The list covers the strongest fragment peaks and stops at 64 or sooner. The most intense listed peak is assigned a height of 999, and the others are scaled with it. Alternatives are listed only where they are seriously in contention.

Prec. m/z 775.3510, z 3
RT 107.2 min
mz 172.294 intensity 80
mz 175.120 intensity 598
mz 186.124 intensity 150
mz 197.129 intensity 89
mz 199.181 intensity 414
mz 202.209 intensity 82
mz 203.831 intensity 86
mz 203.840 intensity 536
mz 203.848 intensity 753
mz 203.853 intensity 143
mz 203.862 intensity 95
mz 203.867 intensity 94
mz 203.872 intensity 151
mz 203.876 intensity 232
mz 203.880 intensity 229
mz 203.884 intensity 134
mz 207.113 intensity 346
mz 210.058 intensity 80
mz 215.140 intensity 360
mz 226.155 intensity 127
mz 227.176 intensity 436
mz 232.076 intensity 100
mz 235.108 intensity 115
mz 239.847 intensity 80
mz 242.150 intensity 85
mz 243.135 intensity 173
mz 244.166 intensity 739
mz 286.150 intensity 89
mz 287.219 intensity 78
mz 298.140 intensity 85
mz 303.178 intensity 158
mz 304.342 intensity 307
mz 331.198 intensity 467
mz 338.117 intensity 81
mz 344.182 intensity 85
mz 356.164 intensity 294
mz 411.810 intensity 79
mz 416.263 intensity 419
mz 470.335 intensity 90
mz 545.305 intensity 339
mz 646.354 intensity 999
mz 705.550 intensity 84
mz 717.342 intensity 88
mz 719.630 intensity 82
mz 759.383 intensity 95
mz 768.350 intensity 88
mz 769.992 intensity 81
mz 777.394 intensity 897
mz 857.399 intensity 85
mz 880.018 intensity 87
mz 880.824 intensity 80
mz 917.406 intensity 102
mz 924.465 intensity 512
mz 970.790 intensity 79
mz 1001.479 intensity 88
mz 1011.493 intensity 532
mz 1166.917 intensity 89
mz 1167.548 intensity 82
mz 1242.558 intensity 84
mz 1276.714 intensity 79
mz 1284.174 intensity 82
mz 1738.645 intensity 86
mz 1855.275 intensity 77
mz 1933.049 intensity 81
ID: KTDSEVMSFC[Carbamidomethyl]QSFMTELQR
Certainty: highly likely
Formula: C97H154N26O34S3
Calculated mass: 2323.0283 Da
Bond coverage: 8 of 18
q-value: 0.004
Neutral mass: 2323.031 Da
Cleavage: one end was not made by the enzyme
What each peak is: 175.120 = y1, 286.150 = y2-17, 303.178 = y2, 344.182 = int(TEL), 416.263 = y3, 545.305 = y4, 646.354 = y5, 759.383 = y6-18, 777.394 = y6, 924.465 = y7, 1011.493 = y8

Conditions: Proteolysis was carried out with trypsin. Measurements were performed with Q Exactive as the instrument.